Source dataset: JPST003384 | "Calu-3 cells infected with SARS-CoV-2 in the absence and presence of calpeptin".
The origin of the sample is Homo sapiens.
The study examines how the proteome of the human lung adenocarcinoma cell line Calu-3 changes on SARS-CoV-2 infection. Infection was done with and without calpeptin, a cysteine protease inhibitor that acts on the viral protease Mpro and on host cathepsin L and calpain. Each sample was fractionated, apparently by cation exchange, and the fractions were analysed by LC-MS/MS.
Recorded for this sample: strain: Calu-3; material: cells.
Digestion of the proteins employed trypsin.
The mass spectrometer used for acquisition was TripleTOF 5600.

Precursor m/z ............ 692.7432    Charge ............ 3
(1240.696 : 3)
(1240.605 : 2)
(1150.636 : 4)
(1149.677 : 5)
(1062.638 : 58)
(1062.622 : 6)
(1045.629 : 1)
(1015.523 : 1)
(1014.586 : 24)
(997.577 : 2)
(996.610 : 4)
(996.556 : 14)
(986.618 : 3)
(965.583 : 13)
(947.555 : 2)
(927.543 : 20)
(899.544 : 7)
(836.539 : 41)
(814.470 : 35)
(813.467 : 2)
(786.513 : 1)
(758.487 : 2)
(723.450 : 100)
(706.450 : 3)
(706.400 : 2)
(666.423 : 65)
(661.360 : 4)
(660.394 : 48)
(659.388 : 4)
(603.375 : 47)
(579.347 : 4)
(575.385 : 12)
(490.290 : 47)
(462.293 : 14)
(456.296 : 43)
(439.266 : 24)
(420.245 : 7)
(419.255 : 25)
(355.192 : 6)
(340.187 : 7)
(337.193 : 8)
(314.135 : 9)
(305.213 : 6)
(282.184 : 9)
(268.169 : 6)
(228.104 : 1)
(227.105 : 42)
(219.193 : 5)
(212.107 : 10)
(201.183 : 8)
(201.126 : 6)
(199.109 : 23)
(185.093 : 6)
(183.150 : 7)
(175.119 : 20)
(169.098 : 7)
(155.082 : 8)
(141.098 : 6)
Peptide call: (+304.21)-NALGPGLSPELGPLPALR
Probability: 99%
Modifications: an iTRAQ 8-plex tag on the N-terminus | Formula: C87[13C]7H158N25[15N]O26 | Theoretical neutral mass: 2075.2046 Da | Precursor error: +1.5 ppm | Share of listed intensity explained: 77% | Bond coverage: 13 of 17 | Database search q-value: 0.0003 | Source protein: Leucine-rich repeat-containing protein 47 (LRRC47, Q8N1G4) | Neutral mass: 2075.208 Da | Residues the ladder does not order: P5-G6, P13-L14, P15-L17
Labelled peaks: int. GP at 155.082 | int. PA at 169.098 | y1 at 175.119 | int. SP at 185.093 | whole tag at 305.213 | int. SPE at 314.135 | int. PEL at 340.187 | b1 at 419.255 | y4-NH3 at 439.266 | y4 at 456.296 | a2 at 462.293 | b2 at 490.290 | a3 at 575.385 | b3 at 603.375 | b4 at 660.394 | y6 at 666.423 | y7 at 723.450 | b6 at 814.470 | y8 at 836.539 | b7 at 927.543 | y9-H2O at 947.555 | y9 at 965.583 | b8-NH3 at 997.577 | b8 at 1014.586 | y10 at 1062.638 | y11 at 1149.677 | b10 at 1240.696